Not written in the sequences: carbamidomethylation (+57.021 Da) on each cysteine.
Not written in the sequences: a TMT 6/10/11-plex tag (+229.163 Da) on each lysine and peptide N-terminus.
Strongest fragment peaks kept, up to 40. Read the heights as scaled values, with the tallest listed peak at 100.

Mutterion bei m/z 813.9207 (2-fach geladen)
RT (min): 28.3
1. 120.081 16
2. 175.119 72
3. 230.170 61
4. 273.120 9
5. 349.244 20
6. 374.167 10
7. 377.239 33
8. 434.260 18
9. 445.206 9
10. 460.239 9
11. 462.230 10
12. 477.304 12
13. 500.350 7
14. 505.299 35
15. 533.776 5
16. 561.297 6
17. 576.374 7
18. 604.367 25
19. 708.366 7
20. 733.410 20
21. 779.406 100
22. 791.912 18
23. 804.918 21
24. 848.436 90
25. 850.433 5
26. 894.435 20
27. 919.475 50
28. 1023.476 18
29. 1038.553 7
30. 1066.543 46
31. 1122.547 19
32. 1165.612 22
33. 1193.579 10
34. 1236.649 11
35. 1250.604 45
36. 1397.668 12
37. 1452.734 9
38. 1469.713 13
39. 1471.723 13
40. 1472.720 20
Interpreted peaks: 175.119 (y1 +R) | 462.230 (y4 +ATD) | 561.297 (y5 +V) | 708.366 (y6 +F) | 779.406 (y7 +A) | 894.435 (y8 +D) | 1023.476 (y9 +E) | 1122.547 (y10 +V) | 1193.579 (y11 +A) | 1250.604 (y12 +G) | 377.239 (b1 +F) | 434.260 (b2 +G) | 505.299 (b3 +A) | 604.367 (b4 +V) | 733.410 (b5 +E) | 848.436 (b6 +D) | 919.475 (b7 +A) | 1066.543 (b8 +F) | 1165.612 (b9 +V) | 1236.649 (b10 +A) | 1452.734 (b12 +TD) | 273.120 (y2-NH3) | 374.167 (y3-NH3) | 445.206 (y4-NH3) | 349.244 (a1) | 477.304 (a3) | 576.374 (a4) | 1038.553 (a8) | 804.918 (precursor-H2O 2+) | 120.081 (F immonium) | 230.170 (cleaved tag)
Peptide matches:
1) FGAVEDAFVATDR	99%
Modifications: only the fixed ones | Formula: C70[13C]4H112N17[15N]O23 | Error: +1.0 ppm | Share of listed intensity explained: 89% | Source protein: RRM domain-containing protein (CHLRE_09g392350v5, A0A2K3DDE6) | Position in protein: 26-38 | Precursor neutral mass: 1625.827 Da | Order not shown by the fragments: T11-D12

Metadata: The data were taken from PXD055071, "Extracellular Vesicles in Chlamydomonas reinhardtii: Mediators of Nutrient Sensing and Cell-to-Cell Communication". The sample under study is from Chlamydomonas reinhardtii. The protein sample was treated with trypsin for digestion. The fragmentation method was HCD, and the measurements were made on Orbitrap Fusion.